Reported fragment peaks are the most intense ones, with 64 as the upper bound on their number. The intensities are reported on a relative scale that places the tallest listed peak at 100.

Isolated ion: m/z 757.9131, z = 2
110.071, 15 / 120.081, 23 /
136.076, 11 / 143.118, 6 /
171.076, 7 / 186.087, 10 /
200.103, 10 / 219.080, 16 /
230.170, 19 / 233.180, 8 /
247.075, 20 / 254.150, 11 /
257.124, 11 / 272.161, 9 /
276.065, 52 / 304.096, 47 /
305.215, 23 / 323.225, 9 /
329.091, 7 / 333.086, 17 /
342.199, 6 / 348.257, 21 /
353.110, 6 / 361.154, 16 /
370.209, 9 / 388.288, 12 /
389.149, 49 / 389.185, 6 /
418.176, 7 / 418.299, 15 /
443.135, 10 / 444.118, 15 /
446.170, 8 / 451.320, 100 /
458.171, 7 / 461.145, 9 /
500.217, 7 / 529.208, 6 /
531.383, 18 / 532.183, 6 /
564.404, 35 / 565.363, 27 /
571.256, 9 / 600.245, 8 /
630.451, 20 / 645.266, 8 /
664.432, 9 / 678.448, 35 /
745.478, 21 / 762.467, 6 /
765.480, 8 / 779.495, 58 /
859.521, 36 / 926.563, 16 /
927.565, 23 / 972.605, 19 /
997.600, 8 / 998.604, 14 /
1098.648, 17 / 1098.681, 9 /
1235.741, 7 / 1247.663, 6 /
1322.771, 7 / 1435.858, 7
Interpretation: DMGLTAFTNLK(tmtpro)
How sure: 99%
Runners-up: none in contention
Modified residues: a TMTpro tag on K11
Calculated mass: 1513.8135 Da
Cleavages seen: 9 of 10
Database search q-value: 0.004
Stretches of unproven order: D1-M2
Fragment assignments: 451.320 is y1; 779.495 is y4; 304.096 is b3; 678.448 is y3; 564.404 is y2; 120.081 is immonium F; 305.215 is tag ion; 247.075 is b2; 1098.648 is y7; 926.563 is y5; 219.080 is a2; 254.150 is internal GLT-H2O; 272.161 is internal GLT; 571.256 is b6-H2O; 997.600 is y6; 500.217 is b5-H2O; 762.467 is y4-NH3

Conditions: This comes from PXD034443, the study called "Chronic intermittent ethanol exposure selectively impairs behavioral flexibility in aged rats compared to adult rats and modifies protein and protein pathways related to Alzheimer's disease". The specimen is from Rattus norvegicus. Conditions of this sample: material: hippocampus; time: young adult (8 weeks old at start); tmt mix: ethanol gavage and water gavage rats; fraction: 4. Digestion: trypsin. The mass spectrometer was Q Exactive HF.